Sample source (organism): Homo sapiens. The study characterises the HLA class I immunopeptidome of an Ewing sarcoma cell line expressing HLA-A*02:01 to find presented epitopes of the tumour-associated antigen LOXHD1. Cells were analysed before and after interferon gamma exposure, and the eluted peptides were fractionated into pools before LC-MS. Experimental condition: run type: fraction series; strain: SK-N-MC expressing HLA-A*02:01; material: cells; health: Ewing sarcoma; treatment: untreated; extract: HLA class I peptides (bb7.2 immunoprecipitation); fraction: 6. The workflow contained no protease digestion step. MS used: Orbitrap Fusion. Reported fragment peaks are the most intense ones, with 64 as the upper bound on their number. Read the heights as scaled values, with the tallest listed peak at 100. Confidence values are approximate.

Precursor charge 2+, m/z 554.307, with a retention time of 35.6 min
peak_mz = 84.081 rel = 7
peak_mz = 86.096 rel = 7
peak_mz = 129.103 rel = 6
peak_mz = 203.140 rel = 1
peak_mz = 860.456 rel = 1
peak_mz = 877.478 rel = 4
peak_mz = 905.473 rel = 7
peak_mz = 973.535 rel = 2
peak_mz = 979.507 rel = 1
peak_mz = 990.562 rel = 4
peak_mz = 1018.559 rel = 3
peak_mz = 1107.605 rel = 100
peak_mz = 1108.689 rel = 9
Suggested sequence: KQYKDELLA - probable
Mods: none
Elemental formula: C50H82N12O16
Calculated monoisotopic mass: 1106.5972 Da
Share of listed intensity explained: 88%
Bond coverage: 3 of 8
Observed mass: 1106.599 Da
Peak labels: 203.14 is y2, 979.51 is y8, 905.47 is b7, 1018.56 is b8, 877.48 is a7, 990.56 is a8, 1107.61 is p, 84.08 is imm. K-NH3, 86.10 is imm. L/I